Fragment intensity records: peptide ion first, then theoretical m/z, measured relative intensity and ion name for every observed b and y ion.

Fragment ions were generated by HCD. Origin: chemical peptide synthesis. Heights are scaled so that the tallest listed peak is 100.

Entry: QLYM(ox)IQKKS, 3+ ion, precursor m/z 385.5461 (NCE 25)
106.050 | 5 [y1],
181.624 | 1 [y3²⁺],
234.145 | 5 [y2],
242.150 | 3 [b2],
245.653 | 1 [y4²⁺],
302.195 | 7 [y5²⁺],
362.240 | 7 [y3],
375.713 | 32 [y6²⁺],
457.244 | 100 [y7²⁺],
490.298 | 8 [y4],
513.786 | 10 [y8²⁺],
525.294 | 10 [b8²⁺],
552.249 | 2 [b4],
603.382 | 11 [y5],
750.418 | 3 [y6],
913.481 | 1 [y7]

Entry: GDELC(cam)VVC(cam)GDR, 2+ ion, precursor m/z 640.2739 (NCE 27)
173.056 | 17 [b2],
175.119 | 8 [y1],
290.146 | 1 [y2],
302.098 | 41 [b3],
347.167 | 15 [y3],
415.182 | 11 [b4],
433.186 | 8 [y7²⁺],
489.728 | 5 [y8²⁺],
507.198 | 39 [y4],
575.213 | 7 [b5],
606.266 | 59 [y5],
674.281 | 7 [b6],
705.335 | 50 [y6],
773.350 | 2 [b7],
865.365 | 100 [y7],
978.450 | 20 [y8],
1107.492 | 2 [y9]

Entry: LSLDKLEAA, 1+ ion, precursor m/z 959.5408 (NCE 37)
161.092 | 5 [y2],
201.123 | 100 [b2],
314.207 | 7 [b3],
429.234 | 57 [b4],
531.314 | 10 [y5],
557.329 | 34 [b5],
670.413 | 61 [b6],
799.456 | 18 [b7]

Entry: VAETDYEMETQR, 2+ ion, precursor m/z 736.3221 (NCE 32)
171.113 | 100 [b2],
175.119 | 20 [y1],
300.155 | 26 [b3],
303.178 | 12 [y2],
401.203 | 7 [b4],
404.225 | 41 [y3],
478.711 | 2 [y7²⁺],
516.230 | 10 [b5],
533.268 | 41 [y4],
586.748 | 1 [y9²⁺],
664.308 | 85 [y5],
679.293 | 3 [b6],
793.351 | 87 [y6],
939.376 | 3 [b8],
956.414 | 100 [y7],
1071.441 | 74 [y8],
1172.489 | 85 [y9],
1301.531 | 47 [y10],
1372.568 | 24 [y11]

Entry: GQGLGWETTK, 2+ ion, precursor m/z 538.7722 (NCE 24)
147.113 | 4 [y1],
186.087 | 45 [b2],
243.109 | 22 [b3],
248.160 | 4 [y2],
349.208 | 7 [y3],
356.193 | 10 [b4],
361.179 | 1 [y6²⁺],
413.214 | 1 [b5],
417.721 | 1 [y7²⁺],
446.232 | 2 [y8²⁺],
478.251 | 11 [y4],
510.261 | 3 [y9²⁺],
599.294 | 1 [b6],
664.330 | 11 [y5],
721.352 | 65 [y6],
728.336 | 1 [b7],
829.384 | 1 [b8],
834.436 | 12 [y7],
891.457 | 100 [y8],
930.432 | 1 [b9]

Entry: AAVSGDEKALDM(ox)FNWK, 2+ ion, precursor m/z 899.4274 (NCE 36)
143.081 | 41 [b2],
147.113 | 59 [y1],
242.150 | 33 [b3],
329.182 | 15 [b4],
333.192 | 100 [y2],
447.235 | 47 [y3],
594.303 | 15 [y4],
735.340 | 11 [y12²⁺],
741.339 | 40 [y5],
829.405 | 34 [b9],
856.366 | 9 [y6],
1040.487 | 14 [y8],
1057.516 | 16 [b11]